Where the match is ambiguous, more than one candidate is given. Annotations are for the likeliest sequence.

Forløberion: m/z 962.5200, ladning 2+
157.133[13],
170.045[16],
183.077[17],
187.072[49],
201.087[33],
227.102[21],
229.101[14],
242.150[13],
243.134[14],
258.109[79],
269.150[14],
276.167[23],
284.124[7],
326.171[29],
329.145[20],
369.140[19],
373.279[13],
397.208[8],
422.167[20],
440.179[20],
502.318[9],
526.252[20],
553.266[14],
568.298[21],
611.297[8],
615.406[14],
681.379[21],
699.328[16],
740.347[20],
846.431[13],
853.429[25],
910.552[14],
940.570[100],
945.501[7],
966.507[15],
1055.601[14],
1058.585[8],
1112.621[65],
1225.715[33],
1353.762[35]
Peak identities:
mz,ion
373.279,y3 +ILK
502.318,y4 +E
615.406,y5 +L
940.570,y8 +PEV
1055.601,y9 +D
1112.621,y10 +G
1225.715,y11 +I
1353.762,y13 +GA
201.087,b2 +EA
258.109,b3 +G
699.328,b8
183.077,b2-H2O
369.140,b4-H2O
440.179,b5-H2O
553.266,b6-H2O
187.072,GE internal
227.102,PE internal
242.150,ALG internal
243.134,LE internal
326.171,PEV internal
329.145,AGEA internal
568.298,PEVLE internal
681.379,PEVLEI internal
Likeliest peptide: EAGEALGAIGDPEVLEILK, 0.99
PTMs: none | Calculated monoisotopic mass: 1923.0201 Da | Precursor neutral mass: 1923.025 Da | Residues the ladder does not order: E1-A2, E4-L6, G7-A8, P12-V14, I17-K19

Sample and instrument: The biological material was derived from Homo sapiens. Which fragmentation method? HCD.